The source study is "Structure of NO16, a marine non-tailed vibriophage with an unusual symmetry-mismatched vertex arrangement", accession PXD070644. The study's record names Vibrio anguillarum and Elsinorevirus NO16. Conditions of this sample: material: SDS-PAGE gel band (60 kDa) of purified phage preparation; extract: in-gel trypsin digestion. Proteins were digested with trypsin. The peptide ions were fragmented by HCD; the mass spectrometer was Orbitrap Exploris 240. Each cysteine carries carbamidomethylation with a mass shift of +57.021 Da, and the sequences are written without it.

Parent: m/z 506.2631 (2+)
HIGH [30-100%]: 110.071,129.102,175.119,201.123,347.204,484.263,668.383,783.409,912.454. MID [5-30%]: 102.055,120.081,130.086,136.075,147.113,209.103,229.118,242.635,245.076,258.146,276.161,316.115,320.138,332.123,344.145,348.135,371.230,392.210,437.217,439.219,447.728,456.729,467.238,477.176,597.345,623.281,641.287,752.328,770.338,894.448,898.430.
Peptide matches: {"VEDALHATR": "99%"}
Calculated mass: 1010.5145 Da
Backbone bonds with an ion: 7 of 8
Organism: Vibrio anguillarum
Observed mass: 1010.512 Da
Stretches of unproven order: A7-T8
Peak assignments:
175.119 y1
347.204 y3
484.263 y4
242.635 y4 2+
597.345 y5
668.383 y6
783.409 y7
392.210 y7 2+
912.454 y8
456.729 y8 2+
229.118 b2
344.145 b3
467.238 y4-NH3
894.448 y8-H2O
447.728 y8-H2O 2+
201.123 a2
209.103 internal HA
245.076 internal ED
316.115 internal EDA
437.217 internal DALH
102.055 Imm-E
110.071 Imm-H